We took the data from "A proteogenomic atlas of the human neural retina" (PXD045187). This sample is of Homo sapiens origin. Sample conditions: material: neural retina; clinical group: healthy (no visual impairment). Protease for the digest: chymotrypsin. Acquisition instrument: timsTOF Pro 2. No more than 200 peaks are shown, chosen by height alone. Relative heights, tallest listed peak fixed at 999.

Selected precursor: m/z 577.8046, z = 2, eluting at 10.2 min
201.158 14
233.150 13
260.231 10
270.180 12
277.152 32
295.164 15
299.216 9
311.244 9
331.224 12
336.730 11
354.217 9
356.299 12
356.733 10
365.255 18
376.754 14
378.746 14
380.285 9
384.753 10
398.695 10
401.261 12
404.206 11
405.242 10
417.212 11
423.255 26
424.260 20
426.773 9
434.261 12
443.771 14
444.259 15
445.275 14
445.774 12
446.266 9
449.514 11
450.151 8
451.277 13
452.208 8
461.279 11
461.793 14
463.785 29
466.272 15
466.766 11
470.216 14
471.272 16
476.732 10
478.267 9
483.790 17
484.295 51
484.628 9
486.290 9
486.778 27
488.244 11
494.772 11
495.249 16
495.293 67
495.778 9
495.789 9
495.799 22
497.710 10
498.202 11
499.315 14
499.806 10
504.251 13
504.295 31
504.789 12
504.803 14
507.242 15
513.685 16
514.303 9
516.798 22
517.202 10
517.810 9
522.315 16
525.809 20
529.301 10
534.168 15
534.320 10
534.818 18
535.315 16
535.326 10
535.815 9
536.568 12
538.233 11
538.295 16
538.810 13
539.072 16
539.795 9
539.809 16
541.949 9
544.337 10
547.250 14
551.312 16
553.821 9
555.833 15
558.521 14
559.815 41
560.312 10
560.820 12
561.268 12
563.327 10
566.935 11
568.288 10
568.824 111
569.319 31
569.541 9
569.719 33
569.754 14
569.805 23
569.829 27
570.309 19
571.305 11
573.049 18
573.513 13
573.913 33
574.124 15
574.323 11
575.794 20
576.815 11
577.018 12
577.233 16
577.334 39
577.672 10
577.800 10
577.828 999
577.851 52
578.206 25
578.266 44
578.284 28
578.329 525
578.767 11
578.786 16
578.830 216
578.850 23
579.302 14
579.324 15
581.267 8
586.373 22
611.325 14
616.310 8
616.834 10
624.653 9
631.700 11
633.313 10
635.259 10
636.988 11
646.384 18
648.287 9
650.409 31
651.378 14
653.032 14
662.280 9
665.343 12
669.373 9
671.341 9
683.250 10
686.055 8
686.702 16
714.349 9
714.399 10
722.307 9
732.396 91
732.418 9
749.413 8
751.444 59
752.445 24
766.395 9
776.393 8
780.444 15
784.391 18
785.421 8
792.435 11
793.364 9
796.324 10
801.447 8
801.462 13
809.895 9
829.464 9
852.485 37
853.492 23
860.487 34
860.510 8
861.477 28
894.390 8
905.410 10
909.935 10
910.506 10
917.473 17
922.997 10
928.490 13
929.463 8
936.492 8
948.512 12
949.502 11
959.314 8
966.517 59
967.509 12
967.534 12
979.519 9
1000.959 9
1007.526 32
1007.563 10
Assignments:
y5: 650.409
y6 +T: 751.444
y7 +T: 852.485
y8 +N: 966.517
b6: 633.313
b7 +V: 732.396
b8 +K: 860.487
b9++ +E: 495.249
y4-H2O: 504.295
y8-H2O: 948.512
y8-NH3: 949.502
b6-NH3: 616.310
b7-H2O: 714.399
p-H2O++: 568.824
p++: 577.800
p-H2O++ M+1: 569.319
y6 M+1: 752.445
y7 M+1: 853.492
b8 M+1: 861.477
y8 M+1: 967.509
y8 M+1: 967.534
Interpretation: STNTTKVKEF (99%)
Modifications: none; Molecular formula: C50H83N13O18; Error: -2.8 ppm; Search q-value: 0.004; Neutral mass: 1153.595 Da; Order not shown by the fragments: S1-T2